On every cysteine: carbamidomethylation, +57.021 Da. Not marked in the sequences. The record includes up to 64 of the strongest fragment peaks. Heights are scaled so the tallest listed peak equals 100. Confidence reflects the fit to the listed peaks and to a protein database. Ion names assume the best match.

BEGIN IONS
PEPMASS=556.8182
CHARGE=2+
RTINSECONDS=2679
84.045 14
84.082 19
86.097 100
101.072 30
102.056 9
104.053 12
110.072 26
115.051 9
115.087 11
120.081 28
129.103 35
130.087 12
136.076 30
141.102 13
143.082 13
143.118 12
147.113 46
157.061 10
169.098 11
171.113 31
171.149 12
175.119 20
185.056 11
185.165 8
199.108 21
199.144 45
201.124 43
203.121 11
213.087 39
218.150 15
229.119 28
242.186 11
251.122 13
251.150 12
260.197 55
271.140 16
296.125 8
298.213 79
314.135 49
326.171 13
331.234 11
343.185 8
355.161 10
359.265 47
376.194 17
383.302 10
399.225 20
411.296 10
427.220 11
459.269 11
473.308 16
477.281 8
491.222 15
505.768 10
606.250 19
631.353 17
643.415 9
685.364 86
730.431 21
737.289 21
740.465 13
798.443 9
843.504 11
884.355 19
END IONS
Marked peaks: 147.113 = y(1) +K, 218.150 = y(2) +A, 331.234 = y(3) +I, 643.415 = y(6) +NVV, 740.465 = y(7) +P, 171.113 = b(2) +LG, 129.103 = y(1)-H2O, 130.087 = y(1)-NH3, 201.124 = y(2)-NH3, 355.161 = b(4)-H2O, 143.118 = a(2), 84.082 = imm. K-NH3, 86.097 = imm. L/I
Best hit: LGSDPNVVIAK
Est. probability: 99%
Modifications: none
Precursor mass error: -1.7 ppm
Intensity explained: 25%
Bonds covered: 6 of 10
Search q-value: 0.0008
Measured neutral mass: 1111.622 Da
Probably co-isolated: VEFMDDSNR, 2+, precursor 556.74. Ions: 175.119 = y(1), 229.119 = b(2), 376.194 = y(3), 491.222 = y(4), 606.250 = y(5), 737.289 = y(6), 884.355 = y(7)

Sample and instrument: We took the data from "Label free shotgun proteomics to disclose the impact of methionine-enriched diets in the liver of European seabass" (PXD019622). The biological material was derived from Dicentrarchus labrax. Sample details: material: liver; time: 85 days of feeding. Proteolytic enzyme: trypsin. The measurements were made on Q Exactive.